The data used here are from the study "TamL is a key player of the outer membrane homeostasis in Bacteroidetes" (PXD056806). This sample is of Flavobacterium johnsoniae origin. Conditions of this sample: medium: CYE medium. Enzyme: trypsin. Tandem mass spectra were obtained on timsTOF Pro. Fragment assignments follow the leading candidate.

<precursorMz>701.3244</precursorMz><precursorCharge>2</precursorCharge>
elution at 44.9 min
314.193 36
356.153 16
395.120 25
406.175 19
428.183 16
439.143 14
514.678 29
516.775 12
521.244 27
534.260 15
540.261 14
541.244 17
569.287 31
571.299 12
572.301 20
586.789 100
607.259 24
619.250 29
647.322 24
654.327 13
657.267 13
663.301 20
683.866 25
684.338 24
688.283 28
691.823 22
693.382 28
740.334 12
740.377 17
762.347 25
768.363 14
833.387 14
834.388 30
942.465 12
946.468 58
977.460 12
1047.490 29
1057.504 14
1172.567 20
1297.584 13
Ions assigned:
- 439.143: b4-NH3
- 586.789: y10++
- 647.322: y5
- 762.347: y6
- 833.387: y7
- 946.468: y8
- 1057.504: y9-H2O
- 1172.567: y10
Assignment: DNPELADELEEK
Conf.: high
Modifications: none | Calculated monoisotopic mass: 1400.6307 Da | Precursor error: +2.5 ppm | Matched intensity: 29% | Cleavages seen: 5 of 11 | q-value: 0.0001 | Protein: Protein RecA (recA, A5FLA2) | Location: 313-324 | Species: Flavobacterium johnsoniae | Residues whose order the peaks leave open: D1-N2, P3-E4, E8-K12